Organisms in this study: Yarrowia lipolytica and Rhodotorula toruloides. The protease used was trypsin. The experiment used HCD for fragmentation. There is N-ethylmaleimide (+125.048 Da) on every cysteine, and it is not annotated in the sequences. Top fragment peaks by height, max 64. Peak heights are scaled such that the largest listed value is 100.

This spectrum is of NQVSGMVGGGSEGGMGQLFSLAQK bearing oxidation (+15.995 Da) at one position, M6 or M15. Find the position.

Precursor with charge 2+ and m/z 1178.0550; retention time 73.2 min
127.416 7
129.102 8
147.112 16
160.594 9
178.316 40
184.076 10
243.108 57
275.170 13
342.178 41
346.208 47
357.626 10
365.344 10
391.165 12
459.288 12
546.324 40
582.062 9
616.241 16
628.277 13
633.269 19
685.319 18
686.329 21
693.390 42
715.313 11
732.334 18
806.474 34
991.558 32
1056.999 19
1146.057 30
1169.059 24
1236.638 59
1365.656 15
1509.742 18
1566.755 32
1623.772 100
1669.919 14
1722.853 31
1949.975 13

The site is M6, that is, NQVSGM(ox)VGGGSEGGMGQLFSLAQK. On the basis of y12 at 1236.638, y16 at 1566.755 and y17 at 1623.772, the site that fits is M6, not M15.

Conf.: 0.99
Fragment assignments: 147.112 is y1; 275.170 is y2; 346.208 is y3; 459.288 is y4; 546.324 is y5; 693.390 is y6; 806.474 is y7; 991.558 is y9; 1236.638 is y12; 1509.742 is y15; 1566.755 is y16; 1623.772 is y17; 1722.853 is y18; 1056.999 is y22^2; 243.108 is b2; 342.178 is b3; 633.269 is b6; 732.334 is b7; 129.102 is y1-H2O; 616.241 is b6-NH3; 715.313 is b7-NH3; 1146.057 is parent-CH4SO^2; 1169.059 is parent-H2O^2; 391.165 is int VSGM(ox)